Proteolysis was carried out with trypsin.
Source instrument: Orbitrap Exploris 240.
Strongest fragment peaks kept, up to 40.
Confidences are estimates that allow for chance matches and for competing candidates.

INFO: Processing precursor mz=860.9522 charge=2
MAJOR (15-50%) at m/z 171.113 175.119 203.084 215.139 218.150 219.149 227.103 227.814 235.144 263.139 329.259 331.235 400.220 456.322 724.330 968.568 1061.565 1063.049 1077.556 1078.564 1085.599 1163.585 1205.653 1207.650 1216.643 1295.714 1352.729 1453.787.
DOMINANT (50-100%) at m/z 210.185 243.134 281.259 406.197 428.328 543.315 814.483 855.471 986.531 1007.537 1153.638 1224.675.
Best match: IEYVMVGDPTWVLAK
Reliability: 99%
Modified residues: none; Chemical formula: C81H125N17O22S; Mass error: -0.4 ppm; Measured neutral mass: 1719.890 Da; Residues whose order the peaks leave open: I1-E2, G7-D8, P9-V12, A14-K15
Fragment annotation:
215.139	a2
218.150	y2
243.134	b2
331.235	y3
406.197	b3
814.483	y7
986.531	y9
1085.599	y10
1216.643	y11